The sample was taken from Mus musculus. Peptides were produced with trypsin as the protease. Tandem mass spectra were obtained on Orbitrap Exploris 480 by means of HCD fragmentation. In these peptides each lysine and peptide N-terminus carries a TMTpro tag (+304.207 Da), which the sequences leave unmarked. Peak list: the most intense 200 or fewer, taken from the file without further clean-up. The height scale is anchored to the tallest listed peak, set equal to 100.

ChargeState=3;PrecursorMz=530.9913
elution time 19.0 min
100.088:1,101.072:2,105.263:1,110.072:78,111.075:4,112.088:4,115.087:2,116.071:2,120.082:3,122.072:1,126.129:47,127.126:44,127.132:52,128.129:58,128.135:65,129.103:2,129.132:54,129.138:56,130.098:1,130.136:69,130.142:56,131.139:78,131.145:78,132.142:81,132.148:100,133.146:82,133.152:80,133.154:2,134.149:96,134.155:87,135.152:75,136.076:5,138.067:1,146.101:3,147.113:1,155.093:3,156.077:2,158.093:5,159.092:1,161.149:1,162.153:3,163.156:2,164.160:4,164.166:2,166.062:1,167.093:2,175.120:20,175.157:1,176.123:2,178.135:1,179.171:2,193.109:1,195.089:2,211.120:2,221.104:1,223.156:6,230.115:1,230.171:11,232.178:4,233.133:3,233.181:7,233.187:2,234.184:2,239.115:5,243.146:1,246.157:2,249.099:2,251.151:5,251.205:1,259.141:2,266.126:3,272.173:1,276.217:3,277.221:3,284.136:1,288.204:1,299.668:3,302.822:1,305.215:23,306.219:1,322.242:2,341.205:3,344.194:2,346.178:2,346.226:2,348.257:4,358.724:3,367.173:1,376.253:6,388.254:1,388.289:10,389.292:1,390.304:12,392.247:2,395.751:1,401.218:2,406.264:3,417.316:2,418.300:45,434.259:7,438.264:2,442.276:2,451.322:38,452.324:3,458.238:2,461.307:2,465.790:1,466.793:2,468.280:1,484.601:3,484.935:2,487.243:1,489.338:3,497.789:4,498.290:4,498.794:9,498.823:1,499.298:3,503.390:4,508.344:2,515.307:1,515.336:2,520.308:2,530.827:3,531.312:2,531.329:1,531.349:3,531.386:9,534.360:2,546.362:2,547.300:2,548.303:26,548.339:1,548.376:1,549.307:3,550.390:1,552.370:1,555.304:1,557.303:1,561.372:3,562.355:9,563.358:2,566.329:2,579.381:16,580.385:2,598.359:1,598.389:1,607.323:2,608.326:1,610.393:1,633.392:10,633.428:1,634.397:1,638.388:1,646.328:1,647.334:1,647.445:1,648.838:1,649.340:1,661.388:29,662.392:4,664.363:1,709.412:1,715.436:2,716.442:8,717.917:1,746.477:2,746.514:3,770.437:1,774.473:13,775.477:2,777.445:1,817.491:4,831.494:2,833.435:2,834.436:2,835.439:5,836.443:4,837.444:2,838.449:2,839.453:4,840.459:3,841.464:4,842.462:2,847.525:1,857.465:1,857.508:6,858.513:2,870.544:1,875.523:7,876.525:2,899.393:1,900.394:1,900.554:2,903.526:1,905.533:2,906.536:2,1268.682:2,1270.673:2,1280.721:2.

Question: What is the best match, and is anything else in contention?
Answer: ENLLTHQK
Chance of being right: 99%

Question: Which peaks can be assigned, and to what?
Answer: 451.32 [y1]; 579.38 [y2]; 716.44 [y3]; 358.72 [y3++]; 817.49 [y4]; 465.79 [y5++]; 434.26 [b1]; 548.30 [b2]; 661.39 [b3]; 774.47 [b4]; 875.52 [b5]; 561.37 [y2-H2O]; 562.36 [y2-NH3]; 857.51 [b5-H2O]; 497.79 [b6-H2O++]; 406.26 [a1]; 520.31 [a2]; 633.39 [a3]; 746.48 [a4]; 847.53 [a5]; 211.12 [int(TH-CO)]; 221.10 [int(TH-H2O)]; 239.12 [int(TH)]; 266.13 [int(HQ)]; 367.17 [int(THQ)]; 101.07 [immonium Q]; 110.07 [immonium H]; 305.22 [intact tag]; 126.13 [reporter]; 127.13 [reporter]; 127.13 [reporter]; 128.13 [reporter]; 128.14 [reporter]; 129.13 [reporter]; 129.14 [reporter]; 130.14 [reporter]; 130.14 [reporter]; 131.14 [reporter]; 131.15 [reporter]; 132.14 [reporter]; 132.15 [reporter]; 133.15 [reporter]; 133.15 [reporter]; 133.15 [reporter]; 134.15 [reporter]; 134.16 [reporter]; 135.15 [reporter]; 111.08 [immonium H isotope]; 306.22 [intact tag isotope]; 452.32 [y1 isotope]; 498.29 [b6-H2O++ isotope]; 549.31 [b2 isotope]; 563.36 [y2-NH3 isotope]; 580.39 [y2 isotope]; 634.40 [a3 isotope]; 662.39 [b3 isotope]; 775.48 [b4 isotope]; 858.51 [b5-H2O isotope]; 876.53 [b5 isotope]

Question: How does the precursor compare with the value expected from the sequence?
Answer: From the calculated m/z, 530.9868, an error of +8.4 ppm follows.

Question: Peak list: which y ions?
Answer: y1, y2, y3, y4 and y5.

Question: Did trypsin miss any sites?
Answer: None.

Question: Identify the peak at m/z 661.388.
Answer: At m/z 661.388 the ion is b3, which denotes the first 3 residues (ENL), charge 1+.